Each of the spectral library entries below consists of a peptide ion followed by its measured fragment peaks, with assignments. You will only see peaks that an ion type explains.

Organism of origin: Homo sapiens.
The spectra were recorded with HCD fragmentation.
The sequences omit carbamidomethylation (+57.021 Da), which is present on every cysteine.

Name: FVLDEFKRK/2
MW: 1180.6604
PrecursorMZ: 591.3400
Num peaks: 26
120.081 70 Imm-F
129.102 17 y1-H2O
130.087 4 y1-NH3
147.113 5 y1
201.124 4 int(LD-CO)
219.149 100 a2
229.118 7 int(LD)
247.144 39 b2
303.214 10 y2
345.207 8 y5-H2O^2+
354.212 4 y5^2+
411.727 8 y6^2+
431.310 6 y3
459.269 5 y7-H2O^2+
468.270 25 y7^2+
517.805 7 y8^2+
561.312 5 int(EFKR)
578.377 18 y4
689.412 5 y5-H2O
690.399 4 y5-NH3
707.421 36 y5
804.434 5 y6-H2O
822.448 42 y6
917.526 6 y7-H2O
918.512 5 y7-NH3
935.532 68 y7
Certainty: 0.99